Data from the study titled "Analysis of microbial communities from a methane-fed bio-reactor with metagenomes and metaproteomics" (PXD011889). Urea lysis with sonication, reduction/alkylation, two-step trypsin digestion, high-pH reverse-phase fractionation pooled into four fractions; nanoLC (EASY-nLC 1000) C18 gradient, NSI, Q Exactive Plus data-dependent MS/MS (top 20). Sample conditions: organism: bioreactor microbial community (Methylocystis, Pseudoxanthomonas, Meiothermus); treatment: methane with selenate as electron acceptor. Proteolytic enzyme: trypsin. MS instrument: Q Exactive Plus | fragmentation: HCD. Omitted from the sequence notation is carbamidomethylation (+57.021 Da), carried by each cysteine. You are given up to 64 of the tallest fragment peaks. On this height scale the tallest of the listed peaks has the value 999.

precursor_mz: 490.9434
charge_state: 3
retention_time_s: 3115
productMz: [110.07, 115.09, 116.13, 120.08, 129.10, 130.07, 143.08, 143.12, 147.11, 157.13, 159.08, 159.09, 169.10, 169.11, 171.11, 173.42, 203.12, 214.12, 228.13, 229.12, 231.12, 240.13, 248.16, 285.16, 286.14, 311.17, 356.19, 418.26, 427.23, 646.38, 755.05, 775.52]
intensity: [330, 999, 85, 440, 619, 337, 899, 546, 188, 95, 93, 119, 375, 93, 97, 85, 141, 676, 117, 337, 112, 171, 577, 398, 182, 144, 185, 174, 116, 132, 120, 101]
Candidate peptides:
- AAAAAAIDAVIDGITK	99%
Formula: C64H111N17O22
Precursor error: -0.4 ppm
Cleavages seen: 9 of 15
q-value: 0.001
Stretches of unproven order: I7-V10, I11-D12, G13-I14
Annotation:
a(2): 115.09
y(1)-H2O: 129.10
b(2): 143.08
internal-AV-CO: 143.12
y(1): 147.11
internal-AV: 171.11
b(3): 214.12
internal-ID: 229.12
y(2): 248.16
b(4): 285.16
internal-DAV: 286.14
b(5): 356.19
y(4): 418.26
b(6): 427.23
y(6): 646.38